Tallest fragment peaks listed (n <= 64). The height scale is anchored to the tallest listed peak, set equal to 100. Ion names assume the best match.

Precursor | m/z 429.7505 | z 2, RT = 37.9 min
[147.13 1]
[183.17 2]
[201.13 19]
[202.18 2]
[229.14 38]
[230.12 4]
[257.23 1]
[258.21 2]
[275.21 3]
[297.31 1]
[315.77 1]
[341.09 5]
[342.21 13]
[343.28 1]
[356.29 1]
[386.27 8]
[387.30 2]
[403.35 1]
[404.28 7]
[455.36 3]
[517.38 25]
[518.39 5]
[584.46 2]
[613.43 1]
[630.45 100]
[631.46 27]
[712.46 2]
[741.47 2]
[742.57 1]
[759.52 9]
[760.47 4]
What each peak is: 147.13 [y1]; 275.21 [y2]; 404.28 [y3]; 517.38 [y4]; 630.45 [y5]; 759.52 [y6]; 229.14 [b2]; 342.21 [b3]; 455.36 [b4]; 584.46 [b5]; 712.46 [b6]; 386.27 [y3-H2O]; 201.13 [a2]; 518.39 [y4 13C]; 631.46 [y5 13C]; 760.47 [y6 13C]
First choice: VELIEQK
Certainty: 0.99
Mods: none
Bonds covered: 6 of 6
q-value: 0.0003

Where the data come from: Species listed for the study: Mesomycoplasma hyopneumoniae 232 and Mycoplasma feriruminatoris. Conditions of this sample: strain: 232; material: cells; medium: Hayflick medium without glucose with 0.5% sodium pyruvate; time: 48 h growth. Digestion enzyme: trypsin. Acquired on LTQ Orbitrap Velos with CID. MS2 resolution: low (0.5 m/z tolerance).